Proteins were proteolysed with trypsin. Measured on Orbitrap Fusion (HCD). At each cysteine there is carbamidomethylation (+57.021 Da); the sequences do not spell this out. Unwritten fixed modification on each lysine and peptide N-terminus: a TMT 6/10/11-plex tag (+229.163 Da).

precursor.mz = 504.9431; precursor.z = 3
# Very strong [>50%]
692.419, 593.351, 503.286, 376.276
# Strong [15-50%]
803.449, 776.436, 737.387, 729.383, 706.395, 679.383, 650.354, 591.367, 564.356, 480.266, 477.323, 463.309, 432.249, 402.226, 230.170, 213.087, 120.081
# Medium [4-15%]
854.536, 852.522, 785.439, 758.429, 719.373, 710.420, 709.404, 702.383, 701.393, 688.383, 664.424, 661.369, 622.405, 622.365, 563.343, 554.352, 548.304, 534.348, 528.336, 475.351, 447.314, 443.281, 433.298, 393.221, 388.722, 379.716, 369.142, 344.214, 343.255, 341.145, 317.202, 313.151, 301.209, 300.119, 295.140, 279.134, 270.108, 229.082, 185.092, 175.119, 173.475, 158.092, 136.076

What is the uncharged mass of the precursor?
(m/z − 1.00728) × 3 = 1511.807 Da.

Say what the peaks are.
  376.276 y1
  477.323 y2
  564.356 y3
  679.383 y4
  776.436 y5
  388.722 y5^2
  301.209 b1
  432.249 b2
  503.286 b3
  650.354 b4
  737.387 b5
  661.369 y4-H2O
  758.429 y5-H2O
  379.716 y5-H2O^2
  719.373 b5-H2O
  300.119 internal-SPD
  120.081 F immonium
  230.170 intact tag

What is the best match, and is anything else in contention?
AMAFSPDSTK
Confidence in the match: 0.99